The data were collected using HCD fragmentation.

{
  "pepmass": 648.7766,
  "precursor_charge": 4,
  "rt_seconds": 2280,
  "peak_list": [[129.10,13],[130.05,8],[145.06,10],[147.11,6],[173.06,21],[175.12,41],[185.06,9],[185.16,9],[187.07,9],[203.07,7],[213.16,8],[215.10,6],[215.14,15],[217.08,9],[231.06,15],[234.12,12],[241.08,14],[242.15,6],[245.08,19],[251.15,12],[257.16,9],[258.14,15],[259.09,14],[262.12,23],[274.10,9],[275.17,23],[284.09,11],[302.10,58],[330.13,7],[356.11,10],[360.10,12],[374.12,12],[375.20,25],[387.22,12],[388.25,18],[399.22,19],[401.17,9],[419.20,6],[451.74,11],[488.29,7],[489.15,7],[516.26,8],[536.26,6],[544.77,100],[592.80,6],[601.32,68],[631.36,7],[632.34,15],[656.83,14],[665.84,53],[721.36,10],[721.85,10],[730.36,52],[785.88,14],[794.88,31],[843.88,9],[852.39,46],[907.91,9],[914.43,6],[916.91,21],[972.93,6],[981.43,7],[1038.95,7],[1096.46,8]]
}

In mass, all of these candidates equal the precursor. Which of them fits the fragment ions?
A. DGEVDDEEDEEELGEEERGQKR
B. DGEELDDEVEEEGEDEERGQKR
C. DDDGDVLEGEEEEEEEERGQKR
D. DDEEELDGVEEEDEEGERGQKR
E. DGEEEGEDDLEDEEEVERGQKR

A (DGEVDDEEDEEELGEEERGQKR). The matched b and y ions number 18 for A, 6 for B, 6 for C, 7 for D and 5 for E.

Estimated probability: 99%
Peak annotations:
544.77 y9 2+
601.32 y10 2+
302.10 b3
665.84 y11 2+
730.36 y12 2+
852.39 y14 2+
175.12 y1
794.88 y13 2+
173.06 b2
916.91 y15 2+
245.08 int. DE
231.06 int. DD
259.09 int. EE
656.83 y11-H2O 2+
785.88 y13-H2O 2+
241.08 int. EE-H2O
387.22 y6 2+
360.10 int. DDE
374.12 int. DEE
451.74 y7 2+
284.09 b3-H2O
721.85 y12-H2O 2+ M+1
145.06 a2
721.36 y12-H2O 2+
356.11 int. DEE-H2O
187.07 int. GE
843.88 y14-NH3 2+
401.17 b4
907.91 y15-H2O 2+
257.16 int. QK
274.10 a3
217.08 int. DE-CO
1096.46 y18 2+
516.26 y8 2+
981.43 y16 2+
330.13 int. VDD
489.15 int. DDEE
488.29 y4
203.07 int. DD-CO
1038.95 y17 2+
592.80 y10-NH3 2+
536.26 y9-NH3 2+
972.93 y16-NH3 2+
215.10 int. VD